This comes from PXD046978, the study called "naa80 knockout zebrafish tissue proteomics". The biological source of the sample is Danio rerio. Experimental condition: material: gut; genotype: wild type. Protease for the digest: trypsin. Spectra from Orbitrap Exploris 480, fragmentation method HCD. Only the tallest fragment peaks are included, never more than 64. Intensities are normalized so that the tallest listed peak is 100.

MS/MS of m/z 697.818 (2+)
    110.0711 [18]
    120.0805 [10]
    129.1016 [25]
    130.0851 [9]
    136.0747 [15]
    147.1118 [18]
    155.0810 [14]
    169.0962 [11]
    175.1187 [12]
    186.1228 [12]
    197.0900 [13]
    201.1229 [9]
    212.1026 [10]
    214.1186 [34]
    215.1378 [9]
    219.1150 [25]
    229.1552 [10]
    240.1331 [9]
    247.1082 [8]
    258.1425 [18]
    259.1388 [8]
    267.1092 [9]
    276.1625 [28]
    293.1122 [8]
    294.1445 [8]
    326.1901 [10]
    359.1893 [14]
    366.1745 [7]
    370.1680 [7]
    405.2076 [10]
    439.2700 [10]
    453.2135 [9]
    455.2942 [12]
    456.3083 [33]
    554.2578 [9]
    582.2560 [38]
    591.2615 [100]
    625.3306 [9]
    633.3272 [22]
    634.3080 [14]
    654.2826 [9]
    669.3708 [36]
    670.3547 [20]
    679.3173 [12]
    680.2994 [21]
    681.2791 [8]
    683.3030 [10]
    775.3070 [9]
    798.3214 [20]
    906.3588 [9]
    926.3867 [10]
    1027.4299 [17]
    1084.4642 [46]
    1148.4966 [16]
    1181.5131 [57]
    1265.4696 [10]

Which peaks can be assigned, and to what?
120.08 immonium F, 129.10 y(1)-H2O, 130.09 y(1)-NH3, 147.11 y(1), 155.08 int. PG, 186.12 a(2), 197.09 b(2)-NH3, 212.10 int. NP, 214.12 b(2), 258.14 y(2)-H2O, 294.14 b(3)-NH3, 370.17 int. NPGT, 554.26 y(4), 582.26 y(10)-H2O^2, 591.26 y(10)^2, 683.30 y(5), 798.32 y(6), 926.39 y(7), 1027.43 y(8), 1084.46 y(9), 1181.51 y(10)

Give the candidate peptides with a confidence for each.
VNPGTQDEFMEK
How sure: 99%

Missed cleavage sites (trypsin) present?
No site was missed.

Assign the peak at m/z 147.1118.
The m/z 147.1118 peak is y(1), meaning the last residue (K), charge 1+.